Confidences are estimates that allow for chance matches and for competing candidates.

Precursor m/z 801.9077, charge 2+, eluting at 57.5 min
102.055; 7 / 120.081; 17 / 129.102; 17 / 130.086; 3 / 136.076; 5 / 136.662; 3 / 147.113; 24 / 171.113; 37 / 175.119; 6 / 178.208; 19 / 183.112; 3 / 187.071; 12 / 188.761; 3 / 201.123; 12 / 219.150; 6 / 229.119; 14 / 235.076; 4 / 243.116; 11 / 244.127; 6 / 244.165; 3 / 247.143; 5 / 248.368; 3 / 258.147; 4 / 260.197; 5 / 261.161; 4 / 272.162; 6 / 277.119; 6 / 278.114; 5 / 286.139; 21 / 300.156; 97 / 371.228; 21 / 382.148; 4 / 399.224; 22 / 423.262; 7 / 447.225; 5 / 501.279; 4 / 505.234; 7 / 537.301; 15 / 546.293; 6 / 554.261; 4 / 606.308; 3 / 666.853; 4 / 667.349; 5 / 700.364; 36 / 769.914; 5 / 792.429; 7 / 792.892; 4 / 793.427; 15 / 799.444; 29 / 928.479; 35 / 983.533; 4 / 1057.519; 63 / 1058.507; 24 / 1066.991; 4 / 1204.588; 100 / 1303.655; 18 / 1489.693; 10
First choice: ELGVM[+15.9949]QPGQTVVELS
Posterior probability: 25%
Also possible: EGIVIPEC[+57.0215]APGGLYK [15%]
More than one peptide fits the precursor and some of the fragments.
Observed mass: 1601.801 Da
Peak assignments (first sequence):
* 1204.588 = y11
* 1303.655 = y12 +V
* 300.156 = b3 +ELG
* 399.224 = b4 +V
* 201.123 = y2-H2O
* 102.055 = a1
* 272.162 = a3
* 371.228 = a4
* 769.914 = p-CH4SO^2
* 171.113 = internal LG
* 229.119 = internal VE

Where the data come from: Sample conditions: run type: standard; material: synthetic tryptic peptide pool. Fragmentation: HCD; instrument: Orbitrap Fusion ETD. These are synthetic peptides, not a digest.